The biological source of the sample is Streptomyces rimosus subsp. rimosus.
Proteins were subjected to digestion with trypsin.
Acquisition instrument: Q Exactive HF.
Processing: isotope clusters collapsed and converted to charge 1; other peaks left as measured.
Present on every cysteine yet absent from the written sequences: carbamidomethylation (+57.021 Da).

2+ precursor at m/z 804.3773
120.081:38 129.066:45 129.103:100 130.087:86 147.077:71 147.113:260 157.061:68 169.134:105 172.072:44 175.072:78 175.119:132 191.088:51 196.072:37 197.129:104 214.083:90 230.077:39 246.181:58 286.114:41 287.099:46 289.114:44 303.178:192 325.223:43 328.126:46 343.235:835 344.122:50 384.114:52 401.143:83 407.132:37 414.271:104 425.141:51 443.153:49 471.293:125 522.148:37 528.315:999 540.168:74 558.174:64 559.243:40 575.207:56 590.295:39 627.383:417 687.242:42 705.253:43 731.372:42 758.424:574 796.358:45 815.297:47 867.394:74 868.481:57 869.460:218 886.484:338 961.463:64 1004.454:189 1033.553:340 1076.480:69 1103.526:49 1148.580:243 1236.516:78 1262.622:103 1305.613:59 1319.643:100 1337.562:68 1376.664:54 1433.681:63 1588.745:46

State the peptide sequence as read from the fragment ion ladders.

The uncharged mass of the precursor at m/z 804.3773 (2+) is 1606.740 Da.

y series, read from the C-terminus, starting from water plus a proton (19.018):
y1 147.113: +128.095 = K
y2 246.181: +99.068 = V
y3 343.235: +97.054 = P
y4 414.271: +71.036 = A
y5 471.293: +57.022 = G
y6 528.315: +57.022 = G
y7 627.383: +99.068 = V
y8 758.424: +131.041 = M
y9 886.484: +128.060 = Q
y10 1033.553: +147.069 = F
y11 1148.580: +115.027 = D
y12 1262.622: +114.042 = N
y13 1319.643: +57.021 = G
y14 1376.664: +57.021 = G
y15 1433.681: +57.017 = G
Beyond the last y ion, up to the whole peptide (MH+): 174.07 = tentatively S + S

b series, read from the N-terminus, beginning at a proton (1.007):
b2 175.072: +174.065 = tentatively S + S
b? 289.114: +114.042 = tentatively N, or G + G
b? 575.207: +286.093 = a gap (residues unknown)

From these steps alone: [174.065 Da]GGGNDFQMVGGAPVK.

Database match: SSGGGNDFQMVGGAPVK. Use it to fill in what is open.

The gap of 174.065 is SS, calculated 174.064.
The whole peptide comes to 1606.741 Da, against 1606.740 measured.

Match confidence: confident
Peak identities: immonium F 120.081, int(GA) 129.066, y(1)-H2O 129.103, y(1)-NH3 130.087, a(2) 147.077, y(1) 147.113, b(2)-H2O 157.061, int(PV-CO) 169.134, int(GN) 172.072, b(2) 175.072, int(PV) 197.129, b(3)-H2O 214.083, int(ND) 230.077, y(2) 246.181, int(GGGN) 286.114, int(GND) 287.099, b(4) 289.114, y(3)-H2O 325.223, b(5)-H2O 328.126, y(3) 343.235, int(GGND) 344.122, y(4) 414.271, b(6)-NH3 443.153, y(5) 471.293, y(6) 528.315, b(7)-NH3 558.174, b(7) 575.207, y(7) 627.383, b(8)-NH3 705.253, y(8) 758.424, y(9)-NH3 869.460, y(9) 886.484, y(10) 1033.553, y(11) 1148.580, y(12) 1262.622, y(13) 1319.643, y(14) 1376.664, y(15) 1433.681